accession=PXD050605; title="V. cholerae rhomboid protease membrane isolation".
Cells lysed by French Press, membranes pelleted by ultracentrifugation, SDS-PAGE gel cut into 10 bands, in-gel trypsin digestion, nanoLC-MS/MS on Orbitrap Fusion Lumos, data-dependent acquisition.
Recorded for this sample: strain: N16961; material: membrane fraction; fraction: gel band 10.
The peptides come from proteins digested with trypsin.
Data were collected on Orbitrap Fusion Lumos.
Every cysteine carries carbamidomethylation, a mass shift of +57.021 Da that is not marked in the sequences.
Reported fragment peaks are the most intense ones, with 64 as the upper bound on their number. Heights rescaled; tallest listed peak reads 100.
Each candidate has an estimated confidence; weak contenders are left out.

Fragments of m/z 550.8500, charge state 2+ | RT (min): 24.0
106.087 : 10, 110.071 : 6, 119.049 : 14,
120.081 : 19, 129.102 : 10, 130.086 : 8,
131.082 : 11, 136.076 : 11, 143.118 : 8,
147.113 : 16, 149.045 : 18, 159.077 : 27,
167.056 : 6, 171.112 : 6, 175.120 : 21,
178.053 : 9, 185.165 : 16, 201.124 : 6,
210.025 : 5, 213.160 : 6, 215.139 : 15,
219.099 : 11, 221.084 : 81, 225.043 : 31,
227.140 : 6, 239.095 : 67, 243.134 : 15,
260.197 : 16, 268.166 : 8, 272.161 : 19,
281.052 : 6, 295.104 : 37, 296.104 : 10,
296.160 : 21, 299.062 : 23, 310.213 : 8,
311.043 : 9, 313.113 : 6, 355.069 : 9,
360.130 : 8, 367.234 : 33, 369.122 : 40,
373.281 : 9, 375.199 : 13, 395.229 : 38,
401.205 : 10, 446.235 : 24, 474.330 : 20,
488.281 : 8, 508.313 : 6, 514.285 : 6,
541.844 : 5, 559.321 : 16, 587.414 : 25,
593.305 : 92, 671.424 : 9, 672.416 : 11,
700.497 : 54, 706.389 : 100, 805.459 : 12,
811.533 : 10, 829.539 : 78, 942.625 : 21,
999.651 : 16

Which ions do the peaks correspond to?
147.113: y1 +K
260.197: y2 +L
373.281: y3 +L
474.330: y4 +T
587.414: y5 +L
700.497: y6 +L
829.539: y7 +E
942.625: y8 +L
999.651: y9 +G
159.077: b2 +TG
272.161: b3 +L
401.205: b4 +E
514.285: b5 +L
129.102: y1-H2O
130.086: y1-NH3
811.533: y7-H2O
131.082: a2
541.844: precursor-H2O²⁺

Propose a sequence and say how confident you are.
TGLELLTLLK
Posterior probability: 99%
Lower-ranked matches: n/a

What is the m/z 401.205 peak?
The ion b4 gives the peak at m/z 401.205; it corresponds to the first 4 residues (TGLE), charge 1+.